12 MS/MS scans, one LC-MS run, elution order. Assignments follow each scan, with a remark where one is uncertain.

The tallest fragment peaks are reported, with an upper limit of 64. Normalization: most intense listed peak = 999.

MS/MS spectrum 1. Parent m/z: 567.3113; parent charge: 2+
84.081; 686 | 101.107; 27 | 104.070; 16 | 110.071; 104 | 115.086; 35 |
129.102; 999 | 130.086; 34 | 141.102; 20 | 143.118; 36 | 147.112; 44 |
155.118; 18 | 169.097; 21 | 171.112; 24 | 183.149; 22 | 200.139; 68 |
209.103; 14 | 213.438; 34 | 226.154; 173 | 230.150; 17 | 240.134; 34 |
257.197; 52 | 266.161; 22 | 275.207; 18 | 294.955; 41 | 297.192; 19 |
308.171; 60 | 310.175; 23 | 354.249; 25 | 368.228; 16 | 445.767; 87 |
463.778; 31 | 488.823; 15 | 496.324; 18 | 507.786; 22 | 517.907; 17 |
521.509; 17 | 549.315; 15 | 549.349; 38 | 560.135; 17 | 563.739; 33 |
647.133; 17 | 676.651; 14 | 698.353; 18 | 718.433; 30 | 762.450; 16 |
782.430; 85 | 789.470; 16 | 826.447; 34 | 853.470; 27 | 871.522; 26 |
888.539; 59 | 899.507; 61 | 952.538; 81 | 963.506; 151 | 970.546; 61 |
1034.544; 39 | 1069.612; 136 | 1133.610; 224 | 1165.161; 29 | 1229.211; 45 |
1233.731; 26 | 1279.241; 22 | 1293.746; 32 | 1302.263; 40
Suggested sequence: VAHKIM[+15.9949]QKY
Reliability: 0.90
Annotation: 310.175 y2 +KY, 698.353 y5 +IM[+15.9949]Q, 826.447 y6 +K, 963.506 y7 +H, 1034.544 y8 +A, 171.112 b2 +VA, 308.171 b3 +H, 549.349 b5 +KI, 952.538 b8 +M[+15.9949]QK, 762.450 y6-64, 899.507 y7-64, 970.546 y8-64, 888.539 b8-64, 143.118 a2, 1133.610 p, 84.081 imm K-17, 101.107 imm K, 110.071 imm H

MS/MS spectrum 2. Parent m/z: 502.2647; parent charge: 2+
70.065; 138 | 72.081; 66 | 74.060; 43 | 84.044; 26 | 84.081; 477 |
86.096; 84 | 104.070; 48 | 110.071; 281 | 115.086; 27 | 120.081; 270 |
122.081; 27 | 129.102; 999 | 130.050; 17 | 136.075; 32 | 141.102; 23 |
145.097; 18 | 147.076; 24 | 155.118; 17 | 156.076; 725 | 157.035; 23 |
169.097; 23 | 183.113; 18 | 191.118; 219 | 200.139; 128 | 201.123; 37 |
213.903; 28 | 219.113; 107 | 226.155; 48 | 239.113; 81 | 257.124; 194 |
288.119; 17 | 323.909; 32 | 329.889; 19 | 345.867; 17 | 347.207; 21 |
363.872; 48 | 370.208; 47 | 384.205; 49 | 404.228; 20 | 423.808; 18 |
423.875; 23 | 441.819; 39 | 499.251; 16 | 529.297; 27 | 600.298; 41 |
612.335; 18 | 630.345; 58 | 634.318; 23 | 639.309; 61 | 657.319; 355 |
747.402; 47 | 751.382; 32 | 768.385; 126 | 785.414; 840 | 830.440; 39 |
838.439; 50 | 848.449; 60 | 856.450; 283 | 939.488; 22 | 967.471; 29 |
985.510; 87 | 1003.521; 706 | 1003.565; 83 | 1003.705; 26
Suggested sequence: FAKGTEITH
Reliability: 0.99
Annotation: 156.076 y1 +H, 257.124 y2 +T, 370.208 y3 +I, 499.251 y4 +E, 600.298 y5 +T, 657.319 y6 +G, 785.414 y7 +K, 856.450 y8 +A, 219.113 b2 +FA, 347.207 b3 +K, 404.228 b4 +G, 634.318 b6 +TE, 747.402 b7 +I, 848.449 b8 +T, 239.113 y2-18, 639.309 y6-18, 768.385 y7-17, 384.205 y7-18^2, 838.439 y8-18, 830.440 b8-18, 191.118 a2, 1003.521 p, 200.139 int(AK), 288.119 int(GTE), 74.060 imm T, 84.044 imm E-18, 84.081 imm K-17, 86.096 imm L/I, 110.071 imm H, 120.081 imm F

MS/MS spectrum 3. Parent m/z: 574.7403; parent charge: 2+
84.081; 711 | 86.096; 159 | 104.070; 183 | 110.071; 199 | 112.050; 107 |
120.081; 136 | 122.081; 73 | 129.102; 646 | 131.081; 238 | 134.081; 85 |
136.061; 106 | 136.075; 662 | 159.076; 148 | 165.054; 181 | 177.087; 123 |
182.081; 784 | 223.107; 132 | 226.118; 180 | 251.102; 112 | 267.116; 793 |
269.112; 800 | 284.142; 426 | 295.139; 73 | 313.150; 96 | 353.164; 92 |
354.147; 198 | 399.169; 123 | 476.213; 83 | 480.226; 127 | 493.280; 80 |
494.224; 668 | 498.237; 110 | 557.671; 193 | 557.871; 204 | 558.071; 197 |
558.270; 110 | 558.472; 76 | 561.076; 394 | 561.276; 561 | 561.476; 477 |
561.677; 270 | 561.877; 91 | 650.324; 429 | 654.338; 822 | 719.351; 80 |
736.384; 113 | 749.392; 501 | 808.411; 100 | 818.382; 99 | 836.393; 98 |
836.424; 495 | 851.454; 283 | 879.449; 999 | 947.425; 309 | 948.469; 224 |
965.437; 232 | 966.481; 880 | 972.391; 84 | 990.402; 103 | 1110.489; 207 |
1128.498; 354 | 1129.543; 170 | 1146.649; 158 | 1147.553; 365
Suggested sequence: SAYERSM[+15.9949]MSA
Reliability: 0.30
Runners-up: SAYERSMM[+15.9949]SA, probability 0.25; none of these, probability 0.45
Annotation for the leading candidate: 177.087 y2 +SA, 990.402 y8, 159.076 b2 +SA, 972.391 b8, 295.139 b5-18^2, 131.081 a2, 136.075 imm Y

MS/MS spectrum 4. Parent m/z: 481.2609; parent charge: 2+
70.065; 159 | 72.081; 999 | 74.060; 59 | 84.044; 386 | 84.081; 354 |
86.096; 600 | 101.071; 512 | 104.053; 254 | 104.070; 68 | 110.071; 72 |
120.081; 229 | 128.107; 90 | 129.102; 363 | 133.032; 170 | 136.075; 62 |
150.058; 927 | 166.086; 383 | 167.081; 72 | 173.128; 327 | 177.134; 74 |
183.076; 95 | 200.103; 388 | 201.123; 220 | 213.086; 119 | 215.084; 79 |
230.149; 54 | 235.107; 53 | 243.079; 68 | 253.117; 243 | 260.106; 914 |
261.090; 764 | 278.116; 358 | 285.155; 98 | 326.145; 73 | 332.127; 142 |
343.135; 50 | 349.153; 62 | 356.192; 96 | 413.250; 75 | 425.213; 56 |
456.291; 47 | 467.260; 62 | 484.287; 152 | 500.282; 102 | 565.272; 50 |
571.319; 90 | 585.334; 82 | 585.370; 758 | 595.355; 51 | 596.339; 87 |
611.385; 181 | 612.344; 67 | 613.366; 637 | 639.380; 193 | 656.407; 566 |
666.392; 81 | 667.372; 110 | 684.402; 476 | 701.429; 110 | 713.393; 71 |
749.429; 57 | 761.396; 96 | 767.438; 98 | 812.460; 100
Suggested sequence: VTKGNIAQM
Reliability: 0.98
Annotation: 150.058 y1 +M, 278.116 y2 +Q, 349.153 y3 +A, 761.396 y7, 201.123 b2 +VT, 500.282 b5 +KGN, 613.366 b6 +I, 684.402 b7 +A, 812.460 b8 +Q, 260.106 y2-18, 261.090 y2-17, 332.127 y3-17, 595.355 b6-18, 596.339 b6-17, 666.392 b7-18, 667.372 b7-17, 173.128 a2, 585.370 a6, 656.407 a7, 200.103 int(AQ), 230.149 int(TK), 285.155 int(GNI), 356.192 int(GNIA), 413.250 int(KGNI), 72.081 imm V, 74.060 imm T, 84.044 imm Q-17, 84.081 imm K-17, 86.096 imm L/I, 101.071 imm Q, 104.053 imm M

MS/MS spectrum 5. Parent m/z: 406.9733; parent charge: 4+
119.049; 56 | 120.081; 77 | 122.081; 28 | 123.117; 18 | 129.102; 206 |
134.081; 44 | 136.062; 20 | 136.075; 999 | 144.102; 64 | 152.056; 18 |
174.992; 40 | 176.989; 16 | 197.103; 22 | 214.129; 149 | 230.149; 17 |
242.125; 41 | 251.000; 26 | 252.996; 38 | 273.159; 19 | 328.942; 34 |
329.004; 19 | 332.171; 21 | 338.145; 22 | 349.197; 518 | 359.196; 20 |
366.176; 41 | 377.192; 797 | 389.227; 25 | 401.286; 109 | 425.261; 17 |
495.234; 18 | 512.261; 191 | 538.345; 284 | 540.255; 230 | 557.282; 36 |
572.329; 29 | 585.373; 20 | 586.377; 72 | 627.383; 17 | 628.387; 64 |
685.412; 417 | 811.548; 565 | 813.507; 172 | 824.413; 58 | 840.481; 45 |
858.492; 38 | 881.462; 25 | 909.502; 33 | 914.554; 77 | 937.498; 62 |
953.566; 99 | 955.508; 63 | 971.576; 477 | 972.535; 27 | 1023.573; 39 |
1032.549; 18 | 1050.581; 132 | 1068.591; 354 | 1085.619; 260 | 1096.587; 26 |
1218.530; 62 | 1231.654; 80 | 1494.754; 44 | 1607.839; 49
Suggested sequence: RGYYNGTKFHRII
Reliability: 0.99
Annotation: 401.286 y3 +RII, 538.345 y4 +H, 685.412 y5 +F, 813.507 y6 +K, 914.554 y7 +T, 971.576 y8 +G, 1085.619 y9 +N, 214.129 b2 +RG, 377.192 b3 +Y, 540.255 b4 +Y, 953.566 y8-18, 1068.591 y9-17, 1231.654 y10-17, 197.103 b2-17, 349.197 a3, 512.261 a4, 230.149 int(TK), 120.081 imm F, 136.075 imm Y

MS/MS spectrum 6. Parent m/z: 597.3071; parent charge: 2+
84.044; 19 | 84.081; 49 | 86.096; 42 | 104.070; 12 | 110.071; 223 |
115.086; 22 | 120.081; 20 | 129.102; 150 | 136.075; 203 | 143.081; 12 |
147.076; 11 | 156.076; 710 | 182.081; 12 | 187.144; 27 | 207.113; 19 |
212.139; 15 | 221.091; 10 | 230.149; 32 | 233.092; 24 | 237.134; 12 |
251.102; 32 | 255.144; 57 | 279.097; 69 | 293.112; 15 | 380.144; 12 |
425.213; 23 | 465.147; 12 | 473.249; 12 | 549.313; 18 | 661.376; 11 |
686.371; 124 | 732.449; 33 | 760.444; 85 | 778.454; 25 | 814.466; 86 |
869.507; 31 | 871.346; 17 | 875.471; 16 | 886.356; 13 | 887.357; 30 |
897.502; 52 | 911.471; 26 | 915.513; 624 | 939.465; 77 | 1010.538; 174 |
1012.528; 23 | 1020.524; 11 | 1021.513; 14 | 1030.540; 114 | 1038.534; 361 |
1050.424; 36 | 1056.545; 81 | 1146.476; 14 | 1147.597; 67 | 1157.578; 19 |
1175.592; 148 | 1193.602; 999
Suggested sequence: YDTKGRFAVH
Reliability: 0.99
Annotation: 156.076 y1 +H, 255.144 y2 +V, 473.249 y4 +FA, 686.371 y6 +GR, 814.466 y7 +K, 915.513 y8 +T, 1030.540 y9 +D, 279.097 b2 +YD, 380.144 b3 +T, 939.465 b8, 1038.534 b9 +V, 237.134 y2-18, 897.502 y8-18, 1012.528 y9-18, 1020.524 b9-18, 1021.513 b9-17, 251.102 a2, 911.471 a8, 1010.538 a9, 1193.602 p, 212.139 int(TK-18), 230.149 int(TK), 84.081 imm K-17, 110.071 imm H, 120.081 imm F, 136.075 imm Y

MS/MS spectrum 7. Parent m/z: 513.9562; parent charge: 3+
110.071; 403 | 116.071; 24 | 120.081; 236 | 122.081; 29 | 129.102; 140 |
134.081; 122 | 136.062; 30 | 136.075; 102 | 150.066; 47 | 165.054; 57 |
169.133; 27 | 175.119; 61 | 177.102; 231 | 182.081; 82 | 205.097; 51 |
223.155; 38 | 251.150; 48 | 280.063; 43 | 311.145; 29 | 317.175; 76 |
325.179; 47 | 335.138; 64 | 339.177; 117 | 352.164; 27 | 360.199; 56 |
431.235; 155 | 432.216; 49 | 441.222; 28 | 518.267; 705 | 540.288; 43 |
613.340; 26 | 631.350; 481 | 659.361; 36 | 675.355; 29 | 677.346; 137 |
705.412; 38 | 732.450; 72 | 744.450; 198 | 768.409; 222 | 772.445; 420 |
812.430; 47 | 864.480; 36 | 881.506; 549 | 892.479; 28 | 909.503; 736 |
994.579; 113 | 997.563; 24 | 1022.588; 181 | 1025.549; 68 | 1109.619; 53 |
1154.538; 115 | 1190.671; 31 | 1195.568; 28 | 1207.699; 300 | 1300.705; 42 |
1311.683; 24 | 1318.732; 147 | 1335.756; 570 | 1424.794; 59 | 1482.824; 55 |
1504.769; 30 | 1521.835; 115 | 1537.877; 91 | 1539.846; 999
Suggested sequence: GFQGRLLHLSAGQR
Reliability: 0.99
Annotation: 175.119 y1 +R, 360.199 y3 +GQ, 431.235 y4 +A, 518.267 y5 +S, 631.350 y6 +L, 768.409 y7 +H, 994.579 y9 +LL, 1207.699 y11 +GR, 1335.756 y12 +Q, 1482.824 y13 +F, 205.097 b2 +GF, 659.361 b6, 772.445 b7 +L, 909.503 b8 +H, 1022.588 b9 +L, 1109.619 b10 +S, 613.340 y6-18, 1190.671 y11-17, 1318.732 y12-17, 892.479 b8-17, 177.102 a2, 744.450 a7, 881.506 a8, 1539.846 p, 223.155 int(LH-28), 251.150 int(LH), 110.071 imm H, 120.081 imm F

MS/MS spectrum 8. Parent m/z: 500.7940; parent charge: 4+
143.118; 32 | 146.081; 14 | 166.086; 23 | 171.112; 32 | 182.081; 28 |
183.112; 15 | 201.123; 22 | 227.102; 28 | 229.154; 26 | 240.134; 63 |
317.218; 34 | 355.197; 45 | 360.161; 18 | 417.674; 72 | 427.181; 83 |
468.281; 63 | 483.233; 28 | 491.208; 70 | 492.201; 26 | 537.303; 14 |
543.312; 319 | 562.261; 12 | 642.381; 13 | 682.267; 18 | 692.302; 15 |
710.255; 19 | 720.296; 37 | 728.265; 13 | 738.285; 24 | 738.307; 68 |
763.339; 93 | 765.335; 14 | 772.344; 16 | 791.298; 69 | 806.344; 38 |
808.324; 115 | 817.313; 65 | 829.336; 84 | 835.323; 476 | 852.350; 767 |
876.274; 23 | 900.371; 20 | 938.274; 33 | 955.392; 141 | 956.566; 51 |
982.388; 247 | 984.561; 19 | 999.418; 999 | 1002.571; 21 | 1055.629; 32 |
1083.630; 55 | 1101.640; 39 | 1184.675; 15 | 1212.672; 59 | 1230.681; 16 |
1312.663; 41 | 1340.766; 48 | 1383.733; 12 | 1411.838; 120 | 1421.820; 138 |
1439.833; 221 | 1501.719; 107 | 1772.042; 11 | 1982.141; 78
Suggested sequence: EVKLRNYVVEKVPEKLG
Reliability: 0.90
Annotation: 317.218 y3 +KLG, 543.312 y5 +PE, 642.381 y6 +V, 1772.042 y15, 1002.571 b8, 1101.640 b9 +V, 1230.681 b10 +E, 171.112 y2-18, 984.561 b8-18, 1083.630 b9-18, 1212.672 b10-18, 1340.766 b11-18, 1439.833 b12-18, 201.123 a2

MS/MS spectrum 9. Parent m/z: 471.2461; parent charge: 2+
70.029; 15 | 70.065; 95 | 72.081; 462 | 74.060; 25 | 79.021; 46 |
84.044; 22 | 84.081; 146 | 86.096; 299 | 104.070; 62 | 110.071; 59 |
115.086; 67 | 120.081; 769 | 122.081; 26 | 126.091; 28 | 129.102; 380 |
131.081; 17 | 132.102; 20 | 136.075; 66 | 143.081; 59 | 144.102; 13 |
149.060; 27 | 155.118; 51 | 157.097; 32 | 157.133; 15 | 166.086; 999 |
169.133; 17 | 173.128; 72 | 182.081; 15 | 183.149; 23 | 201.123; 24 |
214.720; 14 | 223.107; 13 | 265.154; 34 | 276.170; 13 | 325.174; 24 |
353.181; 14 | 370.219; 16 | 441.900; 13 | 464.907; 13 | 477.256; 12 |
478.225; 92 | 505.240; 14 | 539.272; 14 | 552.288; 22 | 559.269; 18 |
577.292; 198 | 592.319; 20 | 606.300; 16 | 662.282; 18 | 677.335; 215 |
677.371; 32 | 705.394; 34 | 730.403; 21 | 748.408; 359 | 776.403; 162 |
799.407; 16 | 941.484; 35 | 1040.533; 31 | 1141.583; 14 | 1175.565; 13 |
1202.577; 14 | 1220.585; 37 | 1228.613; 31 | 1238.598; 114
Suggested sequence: AAARSYGVF
Reliability: 0.90
Annotation: 166.086 y1 +F, 265.154 y2 +V, 799.407 y7, 143.081 b2 +AA, 370.219 b4 +AR, 677.335 b7 +SYG, 776.403 b8 +V, 115.086 a2, 748.408 a8, 941.484 p, 129.102 int(GV-28), 157.097 int(GV), 72.081 imm V, 120.081 imm F, 136.075 imm Y

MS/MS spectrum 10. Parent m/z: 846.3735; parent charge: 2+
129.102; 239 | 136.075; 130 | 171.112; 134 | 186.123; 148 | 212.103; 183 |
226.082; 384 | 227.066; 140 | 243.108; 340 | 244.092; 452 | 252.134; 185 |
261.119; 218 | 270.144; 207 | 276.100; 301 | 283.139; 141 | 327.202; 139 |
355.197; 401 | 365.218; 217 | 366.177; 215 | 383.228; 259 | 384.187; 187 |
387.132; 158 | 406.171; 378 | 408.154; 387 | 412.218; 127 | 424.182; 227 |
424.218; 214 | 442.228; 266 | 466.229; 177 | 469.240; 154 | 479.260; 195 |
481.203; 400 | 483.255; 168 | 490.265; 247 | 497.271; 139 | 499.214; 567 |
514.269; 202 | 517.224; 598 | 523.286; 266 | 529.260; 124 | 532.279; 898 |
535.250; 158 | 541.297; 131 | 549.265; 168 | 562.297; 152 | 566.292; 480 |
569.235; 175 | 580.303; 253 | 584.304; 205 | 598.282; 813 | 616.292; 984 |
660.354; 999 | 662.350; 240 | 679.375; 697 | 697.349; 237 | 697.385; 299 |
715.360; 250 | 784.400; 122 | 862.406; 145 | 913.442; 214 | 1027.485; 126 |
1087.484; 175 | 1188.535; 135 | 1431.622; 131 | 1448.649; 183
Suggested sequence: ENPTYKFFEQM[+15.9949]QN
Reliability: 0.90
Annotation: 261.119 y2 +QN, 408.154 y3 +M[+15.9949], 1087.484 y8, 1448.649 y11 +PTY, 244.092 b2 +EN, 1027.485 b8, 1431.622 b11 +EQM[+15.9949], 243.108 y2-18, 226.082 b2-18, 227.066 b2-17, 424.182 b4-18, 862.406 b7-18, 136.075 imm Y

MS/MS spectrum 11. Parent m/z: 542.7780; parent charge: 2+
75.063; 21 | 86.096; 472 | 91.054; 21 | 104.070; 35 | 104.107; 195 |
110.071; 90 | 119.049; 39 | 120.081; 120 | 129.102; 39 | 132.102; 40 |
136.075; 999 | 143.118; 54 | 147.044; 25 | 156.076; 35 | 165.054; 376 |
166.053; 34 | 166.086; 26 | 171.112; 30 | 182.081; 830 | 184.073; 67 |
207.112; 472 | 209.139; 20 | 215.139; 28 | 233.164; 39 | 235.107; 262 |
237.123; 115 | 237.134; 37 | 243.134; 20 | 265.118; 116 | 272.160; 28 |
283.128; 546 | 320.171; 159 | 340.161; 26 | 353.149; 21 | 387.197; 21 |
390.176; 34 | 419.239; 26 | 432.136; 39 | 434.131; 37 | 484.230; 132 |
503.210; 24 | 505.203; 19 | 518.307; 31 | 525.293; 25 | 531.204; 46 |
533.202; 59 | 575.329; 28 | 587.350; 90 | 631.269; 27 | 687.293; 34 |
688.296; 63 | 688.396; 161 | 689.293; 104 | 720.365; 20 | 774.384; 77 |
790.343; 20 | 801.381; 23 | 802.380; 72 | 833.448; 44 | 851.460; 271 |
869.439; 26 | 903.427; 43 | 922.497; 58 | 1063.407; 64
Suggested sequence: YAAYIIHAY
Reliability: 0.55
Runners-up: none of these, probability 0.45
Annotation: 182.081 y1 +Y, 390.176 y3 +HA, 235.107 b2 +YA, 207.112 a2, 86.096 imm L/I, 110.071 imm H, 136.075 imm Y

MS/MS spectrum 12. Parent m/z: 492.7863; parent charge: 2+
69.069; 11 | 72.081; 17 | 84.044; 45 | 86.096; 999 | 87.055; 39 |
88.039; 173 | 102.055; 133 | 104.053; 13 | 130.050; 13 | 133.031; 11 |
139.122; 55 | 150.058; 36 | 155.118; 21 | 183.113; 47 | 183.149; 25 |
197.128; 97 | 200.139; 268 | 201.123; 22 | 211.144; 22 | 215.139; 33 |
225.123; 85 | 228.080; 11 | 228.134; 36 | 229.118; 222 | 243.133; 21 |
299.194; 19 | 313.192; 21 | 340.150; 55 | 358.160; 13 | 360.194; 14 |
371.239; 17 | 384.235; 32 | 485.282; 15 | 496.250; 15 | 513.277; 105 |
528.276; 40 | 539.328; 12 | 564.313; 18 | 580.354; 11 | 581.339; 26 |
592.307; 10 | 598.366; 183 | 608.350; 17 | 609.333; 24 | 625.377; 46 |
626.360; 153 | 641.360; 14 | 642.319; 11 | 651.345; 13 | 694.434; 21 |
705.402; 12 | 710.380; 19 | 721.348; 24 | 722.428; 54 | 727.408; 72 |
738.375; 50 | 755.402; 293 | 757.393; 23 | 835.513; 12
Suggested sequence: NAARVLPIM
Reliability: 0.85
Runners-up: none of these, probability 0.15
Annotation: 150.058 y1 +M, 360.194 y3 +PI, 625.377 b6, 313.192 b6^2, 722.428 b7 +P, 835.513 b8 +I, 608.350 b6-17, 705.402 b7-17, 87.055 a1, 694.434 a7, 72.081 imm V, 86.096 imm L/I, 104.053 imm M

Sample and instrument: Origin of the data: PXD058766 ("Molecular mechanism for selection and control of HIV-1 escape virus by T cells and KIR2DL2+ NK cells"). The study's record names Homo sapiens and Human immunodeficiency virus 1. HLA class I-peptide complexes immunoprecipitated with W6/32 from infected cells, acid-eluted, RP-HPLC pre-fractionated into odd/even pools; nanoLC C18 60 min gradient, Q Exactive HF-X DDA, HCD. Note that the peptides were measured with no protease digestion.